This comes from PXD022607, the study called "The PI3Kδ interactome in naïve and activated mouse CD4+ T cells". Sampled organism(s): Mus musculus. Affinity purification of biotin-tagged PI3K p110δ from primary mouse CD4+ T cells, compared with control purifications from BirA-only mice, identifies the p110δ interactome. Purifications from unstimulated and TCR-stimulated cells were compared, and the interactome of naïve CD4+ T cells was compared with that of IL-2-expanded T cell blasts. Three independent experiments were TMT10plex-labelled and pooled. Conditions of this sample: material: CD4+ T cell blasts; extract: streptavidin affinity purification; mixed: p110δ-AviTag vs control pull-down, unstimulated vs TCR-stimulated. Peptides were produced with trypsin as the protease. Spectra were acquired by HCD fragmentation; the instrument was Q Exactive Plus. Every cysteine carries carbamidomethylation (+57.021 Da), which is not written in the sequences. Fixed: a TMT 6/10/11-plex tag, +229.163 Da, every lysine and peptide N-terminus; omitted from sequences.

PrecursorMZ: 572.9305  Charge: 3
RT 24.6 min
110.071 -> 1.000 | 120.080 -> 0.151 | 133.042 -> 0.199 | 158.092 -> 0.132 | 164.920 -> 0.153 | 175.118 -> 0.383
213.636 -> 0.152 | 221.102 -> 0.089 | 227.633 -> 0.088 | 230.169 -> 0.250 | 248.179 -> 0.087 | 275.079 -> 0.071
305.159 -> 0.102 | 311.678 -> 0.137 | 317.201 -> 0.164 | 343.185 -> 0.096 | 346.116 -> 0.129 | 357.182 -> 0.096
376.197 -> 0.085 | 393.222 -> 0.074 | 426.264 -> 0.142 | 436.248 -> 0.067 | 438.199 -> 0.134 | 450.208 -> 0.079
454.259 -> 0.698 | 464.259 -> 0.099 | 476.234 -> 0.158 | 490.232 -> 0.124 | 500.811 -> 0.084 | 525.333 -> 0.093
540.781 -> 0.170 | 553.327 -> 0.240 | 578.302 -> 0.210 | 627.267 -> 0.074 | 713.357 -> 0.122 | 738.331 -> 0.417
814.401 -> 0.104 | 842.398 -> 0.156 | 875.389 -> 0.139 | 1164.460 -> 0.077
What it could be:
  SHVCEHCNAAFR, 0.99
Modifications: only the fixed ones | Formula: C68[13C]4H110N23[15N]O21S2 | Calculated monoisotopic mass: 1715.7823 Da | Matched intensity: 83% | Backbone bonds with an ion: 10 of 11 | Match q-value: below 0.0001 | Observed mass: 1715.770 Da | Stretches of unproven order: A10-F11
Ions assigned: 175.118 y1 +R | 393.222 y3 +AF | 464.259 y4 +A | 578.302 y5 +N | 738.331 y6 +C | 875.389 y7 +H | 438.199 y7++ | 1164.460 y9 +CE | 317.201 b1 +S | 454.259 b2 +H | 227.633 b2++ | 553.327 b3 +V | 713.357 b4 +C | 357.182 b4++ | 842.398 b5 +E | 490.232 b6++ +H | 627.267 b8++ +CN | 158.092 y1-NH3 | 305.159 y2-NH3 | 376.197 y3-NH3 | 436.248 b2-H2O | 426.264 a2 | 525.333 a3 | 814.401 a5 | 275.079 int(CN) | 346.116 int(CNA) | 110.071 imm. H | 120.080 imm. F | 133.042 imm. C(cam) | 230.169 cleaved tag